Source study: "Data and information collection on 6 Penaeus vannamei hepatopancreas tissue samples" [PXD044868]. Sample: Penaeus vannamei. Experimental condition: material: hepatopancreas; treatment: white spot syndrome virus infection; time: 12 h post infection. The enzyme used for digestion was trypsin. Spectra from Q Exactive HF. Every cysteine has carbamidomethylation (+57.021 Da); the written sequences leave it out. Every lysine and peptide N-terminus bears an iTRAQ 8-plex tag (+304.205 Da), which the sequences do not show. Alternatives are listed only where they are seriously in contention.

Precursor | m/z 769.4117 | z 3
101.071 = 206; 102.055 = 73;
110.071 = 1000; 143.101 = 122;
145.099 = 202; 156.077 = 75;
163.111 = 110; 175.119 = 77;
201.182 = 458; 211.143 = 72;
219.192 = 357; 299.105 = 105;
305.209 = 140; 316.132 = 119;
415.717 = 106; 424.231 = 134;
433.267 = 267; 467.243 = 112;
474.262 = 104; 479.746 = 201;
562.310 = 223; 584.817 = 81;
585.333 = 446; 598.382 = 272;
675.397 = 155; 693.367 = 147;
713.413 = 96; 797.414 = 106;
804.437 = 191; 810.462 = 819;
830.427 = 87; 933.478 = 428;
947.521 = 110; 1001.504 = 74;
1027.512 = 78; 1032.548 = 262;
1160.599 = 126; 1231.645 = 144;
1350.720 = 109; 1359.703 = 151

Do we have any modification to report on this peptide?
No, none.

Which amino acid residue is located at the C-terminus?
Phenylalanine (F).

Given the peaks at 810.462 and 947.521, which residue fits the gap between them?
Gap: 137.059 | Match: histidine (H) | Residue mass: 137.059

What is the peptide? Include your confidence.
QELEEVQAQHPDKF
Posterior probability: 99%

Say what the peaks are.
y2 598.38 | y3 713.41 | y4 810.46 | y5 947.52 | y5(2+) 474.26 | b1 433.27 | b2 562.31 | b3 675.40 | b4 804.44 | b5 933.48 | b6 1032.55 | b7 1160.60 | b8 1231.65 | b9 1359.70 | b11(2+) 797.41 | Imm-Q 101.07 | Imm-E 102.06 | Imm-H 110.07 | cleaved tag 305.21